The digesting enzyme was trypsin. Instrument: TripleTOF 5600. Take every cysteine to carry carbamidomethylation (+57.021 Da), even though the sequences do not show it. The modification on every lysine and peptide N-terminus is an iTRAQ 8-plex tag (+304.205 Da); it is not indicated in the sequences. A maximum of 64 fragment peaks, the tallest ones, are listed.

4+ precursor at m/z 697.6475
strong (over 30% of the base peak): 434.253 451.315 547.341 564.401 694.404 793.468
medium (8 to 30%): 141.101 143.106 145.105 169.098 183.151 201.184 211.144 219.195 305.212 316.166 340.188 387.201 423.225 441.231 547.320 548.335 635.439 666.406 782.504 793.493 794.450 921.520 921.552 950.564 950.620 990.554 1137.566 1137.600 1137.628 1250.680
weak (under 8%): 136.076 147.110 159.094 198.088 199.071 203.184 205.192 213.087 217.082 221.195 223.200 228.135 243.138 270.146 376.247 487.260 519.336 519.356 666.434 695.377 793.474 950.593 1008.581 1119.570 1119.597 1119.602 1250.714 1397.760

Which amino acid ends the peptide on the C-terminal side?
K = lysine.

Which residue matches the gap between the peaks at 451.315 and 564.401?
The step is 113.086; leucine or isoleucine (L/I) has residue mass 113.084 and matches it.

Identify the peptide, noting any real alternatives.
ELFVQSEIFPLETPAFAIK
Probability correct: 99%

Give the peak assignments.
- int. PA-28, 141.101
- int. PA, 169.098
- int. SE-18, 199.071
- int. PL, 211.144
- int. SE, 217.082
- int. VQ, 228.135
- int. TPA, 270.146
- cleaved tag, 305.212
- int. PAF, 316.166
- int. PLE, 340.188
- int. PAFA, 387.201
- b_1, 434.253
- int. PLET, 441.231
- y_1, 451.315
- a_2, 519.336
- b_2, 547.341
- y_2, 564.401
- y_3, 635.439
- a_3, 666.406
- b_3, 694.404
- y_4, 782.504
- b_4, 793.474
- b_5, 921.520
- y_6, 950.593
- b_6-18, 990.554
- b_7-18, 1119.597
- b_7, 1137.600
- b_8, 1250.680
- b_9, 1397.760

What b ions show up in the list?
b1, b2, b3, b4, b5, b7, b8 and b9.